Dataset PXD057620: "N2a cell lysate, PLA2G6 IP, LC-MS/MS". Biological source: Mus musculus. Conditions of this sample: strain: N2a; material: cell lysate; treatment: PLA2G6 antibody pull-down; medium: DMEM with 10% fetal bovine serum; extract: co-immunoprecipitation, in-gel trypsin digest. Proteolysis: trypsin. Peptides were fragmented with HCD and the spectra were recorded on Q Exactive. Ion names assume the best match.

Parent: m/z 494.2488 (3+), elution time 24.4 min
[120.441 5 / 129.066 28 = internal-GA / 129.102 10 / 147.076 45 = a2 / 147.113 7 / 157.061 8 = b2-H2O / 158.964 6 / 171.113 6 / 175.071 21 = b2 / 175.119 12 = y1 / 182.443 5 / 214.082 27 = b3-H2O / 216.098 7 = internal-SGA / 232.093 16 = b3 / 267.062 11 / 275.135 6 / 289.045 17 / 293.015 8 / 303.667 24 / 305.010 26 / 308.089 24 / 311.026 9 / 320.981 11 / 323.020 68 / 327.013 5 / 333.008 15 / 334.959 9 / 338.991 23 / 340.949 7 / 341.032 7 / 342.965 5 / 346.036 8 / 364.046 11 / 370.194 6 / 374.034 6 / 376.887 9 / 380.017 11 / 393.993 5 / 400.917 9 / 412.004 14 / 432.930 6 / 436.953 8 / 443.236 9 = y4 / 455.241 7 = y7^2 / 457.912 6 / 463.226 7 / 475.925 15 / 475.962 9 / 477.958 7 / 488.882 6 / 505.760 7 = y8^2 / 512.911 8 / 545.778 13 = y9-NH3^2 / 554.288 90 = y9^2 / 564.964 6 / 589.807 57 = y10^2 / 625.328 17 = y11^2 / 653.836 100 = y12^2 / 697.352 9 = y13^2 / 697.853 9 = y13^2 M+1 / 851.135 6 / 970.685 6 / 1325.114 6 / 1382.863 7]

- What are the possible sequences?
  SSGAAPTYFRPNGR
ID confidence: 0.99

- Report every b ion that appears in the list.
  b2 and b3.

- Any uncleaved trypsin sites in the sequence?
  No site was missed.